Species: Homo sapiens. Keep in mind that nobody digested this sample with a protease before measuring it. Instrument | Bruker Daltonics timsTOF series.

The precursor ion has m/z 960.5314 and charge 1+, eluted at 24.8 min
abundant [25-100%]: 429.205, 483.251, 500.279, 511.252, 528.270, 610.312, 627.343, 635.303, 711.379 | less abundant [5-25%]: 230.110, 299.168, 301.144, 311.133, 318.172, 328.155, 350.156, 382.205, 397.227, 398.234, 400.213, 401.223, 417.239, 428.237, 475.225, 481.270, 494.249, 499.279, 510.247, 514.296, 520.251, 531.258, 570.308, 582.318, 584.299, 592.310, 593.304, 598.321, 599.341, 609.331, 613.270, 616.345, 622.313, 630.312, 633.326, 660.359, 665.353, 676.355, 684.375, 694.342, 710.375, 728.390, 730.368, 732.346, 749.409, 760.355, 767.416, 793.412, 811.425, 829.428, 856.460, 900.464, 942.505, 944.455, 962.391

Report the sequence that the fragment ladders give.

For precursor m/z 960.5314 and charge 1+: neutral mass 959.524 Da.

Stepping through the b ions from the N-terminus, beginning from a proton (1.007):
b2 230.110: +229.103 = possibly Q + T (order not shown)
b3 301.144: +71.034 = A
b4 429.205: +128.061 = Q
b5 528.270: +99.065 = V
b6 627.343: +99.073 = V
b7 728.390: +101.047 = T
b8 829.428: +101.038 = T
Spacing between the final b ion and MH+ minus water: 113.09 = L/I

Partial sequence: {229.103}AQVVTTL. Leu and Ile weigh the same, so both are written L.

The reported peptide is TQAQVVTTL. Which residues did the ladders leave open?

The gap of 229.103 is TQ, calculated 229.106.
Calculated mass 959.529 Da; observed 959.524 Da.

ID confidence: near certain, 99%
Assigned peaks: b2 at 230.110; b3 at 301.144; b4 at 429.205; b5 at 528.270; b6 at 627.343; b7 at 728.390; b8 at 829.428; b5-H2O at 510.247; b5-NH3 at 511.252; b6-H2O at 609.331; b6-NH3 at 610.312; b7-H2O at 710.375; b8-H2O at 811.425; a5 at 500.279; a6 at 599.341; p-H2O at 942.505; internal AQV at 299.168; internal QAQ at 328.155; internal AQVV at 398.234